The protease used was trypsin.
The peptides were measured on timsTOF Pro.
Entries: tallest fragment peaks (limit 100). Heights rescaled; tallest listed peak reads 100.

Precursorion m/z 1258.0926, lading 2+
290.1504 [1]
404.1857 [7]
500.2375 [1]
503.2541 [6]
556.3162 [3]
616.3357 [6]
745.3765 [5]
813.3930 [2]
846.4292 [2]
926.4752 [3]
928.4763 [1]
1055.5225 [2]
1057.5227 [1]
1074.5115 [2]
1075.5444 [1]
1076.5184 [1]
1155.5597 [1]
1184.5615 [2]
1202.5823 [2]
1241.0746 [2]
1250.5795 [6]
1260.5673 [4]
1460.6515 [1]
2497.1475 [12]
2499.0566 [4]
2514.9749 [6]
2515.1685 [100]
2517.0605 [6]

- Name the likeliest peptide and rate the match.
  IAQLEEELEEEQNNTELVNDR
Assignment confidence: 99%

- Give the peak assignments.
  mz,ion
2515.1685,parent
404.1857,y_3
503.2541,y_4
616.3357,y_5
745.3765,y_6
926.4752,b_8
1074.5115,y_9
813.3930,b_7
1184.5615,b_10
1055.5225,b_9
1202.5823,y_10
846.4292,y_7
1460.6515,y_12

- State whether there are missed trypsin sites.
  Zero missed sites.

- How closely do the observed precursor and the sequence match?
  The expected m/z is 1258.0934, making the error -0.6 ppm.

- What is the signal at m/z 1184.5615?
  mz=1184.5615; ion=b_10; description=the first 10 residues (IAQLEEELEE), charge 1+

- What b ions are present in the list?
  b7, b8, b9 and b10.